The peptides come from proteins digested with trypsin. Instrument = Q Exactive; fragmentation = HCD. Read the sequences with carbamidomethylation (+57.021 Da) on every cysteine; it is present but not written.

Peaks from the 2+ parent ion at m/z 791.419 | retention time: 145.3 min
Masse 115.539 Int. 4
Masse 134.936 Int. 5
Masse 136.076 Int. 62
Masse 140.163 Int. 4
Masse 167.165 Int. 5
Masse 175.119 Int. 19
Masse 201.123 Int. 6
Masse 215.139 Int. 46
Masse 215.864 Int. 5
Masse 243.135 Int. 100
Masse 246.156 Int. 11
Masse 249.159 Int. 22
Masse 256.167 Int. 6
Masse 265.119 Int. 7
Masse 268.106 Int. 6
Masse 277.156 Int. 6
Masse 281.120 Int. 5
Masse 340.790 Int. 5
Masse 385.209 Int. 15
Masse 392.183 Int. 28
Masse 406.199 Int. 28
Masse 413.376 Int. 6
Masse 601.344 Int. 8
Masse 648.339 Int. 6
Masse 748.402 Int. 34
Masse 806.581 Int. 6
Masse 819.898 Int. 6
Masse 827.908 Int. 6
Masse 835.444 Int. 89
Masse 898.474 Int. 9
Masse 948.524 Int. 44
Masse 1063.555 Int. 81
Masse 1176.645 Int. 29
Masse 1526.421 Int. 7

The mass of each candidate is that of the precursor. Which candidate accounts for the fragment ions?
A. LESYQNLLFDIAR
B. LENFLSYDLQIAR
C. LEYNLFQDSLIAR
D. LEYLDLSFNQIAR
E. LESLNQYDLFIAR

Select D (LEYLDLSFNQIAR).

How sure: very strong, 99%
Fragment ions: 175.119 y1, 246.156 y2, 601.344 y5, 748.402 y6, 835.444 y7, 948.524 y8, 1063.555 y9, 1176.645 y10, 243.135 b2, 406.199 b3, 215.139 a2, 201.123 LS internal, 249.159 YL-CO internal, 277.156 YL internal, 392.183 YLD internal, 136.076 Imm-Y